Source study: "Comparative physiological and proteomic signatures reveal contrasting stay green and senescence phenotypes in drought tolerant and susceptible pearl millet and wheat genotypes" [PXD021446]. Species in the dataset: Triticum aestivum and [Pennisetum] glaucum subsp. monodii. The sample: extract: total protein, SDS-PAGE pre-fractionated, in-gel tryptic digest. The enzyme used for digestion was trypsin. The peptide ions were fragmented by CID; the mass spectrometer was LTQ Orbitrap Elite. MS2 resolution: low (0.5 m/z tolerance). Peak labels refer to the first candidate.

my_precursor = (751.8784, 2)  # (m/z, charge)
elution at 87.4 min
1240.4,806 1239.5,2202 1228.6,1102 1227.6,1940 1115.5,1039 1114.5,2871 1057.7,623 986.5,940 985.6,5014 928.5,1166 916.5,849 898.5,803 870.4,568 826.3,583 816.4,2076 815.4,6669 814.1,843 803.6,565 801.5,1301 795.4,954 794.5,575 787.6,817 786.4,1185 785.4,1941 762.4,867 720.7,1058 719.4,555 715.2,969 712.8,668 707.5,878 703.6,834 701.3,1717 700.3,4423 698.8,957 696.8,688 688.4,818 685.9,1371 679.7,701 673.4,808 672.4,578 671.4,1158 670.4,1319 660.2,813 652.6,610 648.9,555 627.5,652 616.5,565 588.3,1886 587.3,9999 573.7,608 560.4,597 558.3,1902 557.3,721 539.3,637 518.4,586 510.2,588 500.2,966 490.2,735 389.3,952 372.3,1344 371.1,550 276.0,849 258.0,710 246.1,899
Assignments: 246.1 (y2); 587.3 (y5); 700.3 (y6); 815.4 (y7); 928.5 (y8); 985.6 (y9); 1114.5 (y10); 1227.6 (y11); 276.0 (b2); 389.3 (b3); 518.4 (b4); 688.4 (b6); 916.5 (b8); 258.0 (b2-H2O); 371.1 (b3-H2O); 372.3 (b3-NH3); 500.2 (b4-H2O); 557.3 (b5-H2O); 558.3 (b5-NH3); 670.4 (b6-H2O); 785.4 (b7-H2O); 898.5 (b8-H2O); 588.3 (y5 iso1); 701.3 (y6 iso1); 816.4 (y7 iso1); 986.5 (y9 iso1); 1115.5 (y10 iso1); 1228.6 (y11 iso1)
Best match: QFIEGLDLPEDAR 99%
Calculated mass: 1501.7413 Da
Error: +0.6 ppm
Intensity explained: 66%
Backbone bonds with an ion: 8 of 12
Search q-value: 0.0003
Protein match: Adenylosuccinate lyase (LOC123092316, A0A3B6IT32)
Precursor neutral mass: 1501.742 Da
Residues whose order the peaks leave open: Q1-F2, P9-D11, A12-R13